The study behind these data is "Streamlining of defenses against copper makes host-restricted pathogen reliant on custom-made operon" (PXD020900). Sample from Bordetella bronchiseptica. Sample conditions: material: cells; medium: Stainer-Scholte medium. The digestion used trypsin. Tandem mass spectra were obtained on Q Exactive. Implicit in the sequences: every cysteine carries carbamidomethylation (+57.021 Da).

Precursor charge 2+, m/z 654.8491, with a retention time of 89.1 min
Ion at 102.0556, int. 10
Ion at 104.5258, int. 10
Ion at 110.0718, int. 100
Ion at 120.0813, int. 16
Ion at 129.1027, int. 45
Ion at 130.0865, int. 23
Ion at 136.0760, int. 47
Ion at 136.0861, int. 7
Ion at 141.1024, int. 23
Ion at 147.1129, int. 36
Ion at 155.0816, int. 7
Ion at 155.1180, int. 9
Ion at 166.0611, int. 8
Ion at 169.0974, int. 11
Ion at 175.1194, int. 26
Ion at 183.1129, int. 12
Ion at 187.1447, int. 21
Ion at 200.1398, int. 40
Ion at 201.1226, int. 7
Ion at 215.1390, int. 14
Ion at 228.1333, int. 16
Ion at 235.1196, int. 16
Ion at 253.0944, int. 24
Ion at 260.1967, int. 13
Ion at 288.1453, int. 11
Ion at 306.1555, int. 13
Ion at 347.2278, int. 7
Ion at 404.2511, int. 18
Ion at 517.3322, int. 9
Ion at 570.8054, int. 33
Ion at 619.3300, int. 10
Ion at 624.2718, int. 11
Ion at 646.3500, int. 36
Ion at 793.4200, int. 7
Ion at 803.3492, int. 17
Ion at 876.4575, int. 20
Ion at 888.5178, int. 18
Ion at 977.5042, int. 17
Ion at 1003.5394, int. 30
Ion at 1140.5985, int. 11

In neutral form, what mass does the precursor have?
M = (m/z − 1.00728) × 2 = 1307.684 Da.

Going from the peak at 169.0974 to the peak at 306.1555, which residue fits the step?
Between the peaks lies a gap of 137.0581, matching histidine (H), for which the residue mass is 137.0589.

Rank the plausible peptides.
APHDGSLNIGSLK (almost certain)

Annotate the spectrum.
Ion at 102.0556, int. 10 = unknown
Ion at 104.5258, int. 10 = unknown
Ion at 110.0718, int. 100 = Imm-H
Ion at 120.0813, int. 16 = unknown
Ion at 129.1027, int. 45 = y1-H2O
Ion at 130.0865, int. 23 = y1-NH3
Ion at 136.0760, int. 47 = unknown
Ion at 136.0861, int. 7 = unknown
Ion at 141.1024, int. 23 = a2
Ion at 147.1129, int. 36 = y1
Ion at 155.0816, int. 7 = unknown
Ion at 155.1180, int. 9 = unknown
Ion at 166.0611, int. 8 = unknown
Ion at 169.0974, int. 11 = b2
Ion at 175.1194, int. 26 = unknown
Ion at 183.1129, int. 12 = int(SL-H2O)
Ion at 187.1447, int. 21 = unknown
Ion at 200.1398, int. 40 = int(LN-CO)
Ion at 201.1226, int. 7 = int(SL)
Ion at 215.1390, int. 14 = unknown
Ion at 228.1333, int. 16 = int(LN)
Ion at 235.1196, int. 16 = int(PH)
Ion at 253.0944, int. 24 = int(HD)
Ion at 260.1967, int. 13 = y2
Ion at 288.1453, int. 11 = b3-H2O
Ion at 306.1555, int. 13 = b3
Ion at 347.2278, int. 7 = y3
Ion at 404.2511, int. 18 = y4
Ion at 517.3322, int. 9 = y5
Ion at 570.8054, int. 33 = y11^2+
Ion at 619.3300, int. 10 = y12^2+
Ion at 624.2718, int. 11 = unknown
Ion at 646.3500, int. 36 = unknown
Ion at 793.4200, int. 7 = unknown
Ion at 803.3492, int. 17 = unknown
Ion at 876.4575, int. 20 = unknown
Ion at 888.5178, int. 18 = y9
Ion at 977.5042, int. 17 = unknown
Ion at 1003.5394, int. 30 = y10
Ion at 1140.5985, int. 11 = y11

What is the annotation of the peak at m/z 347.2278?
For m/z 347.2278, the assignment is y3: the last 3 residues (SLK), charge 1+.

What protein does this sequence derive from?
Peroxidase (BB2478, A0A0H3LMA6), residues 331 to 343.

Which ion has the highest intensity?
m/z 110.0718 corresponds to Imm-H, i.e. the immonium ion of histidine.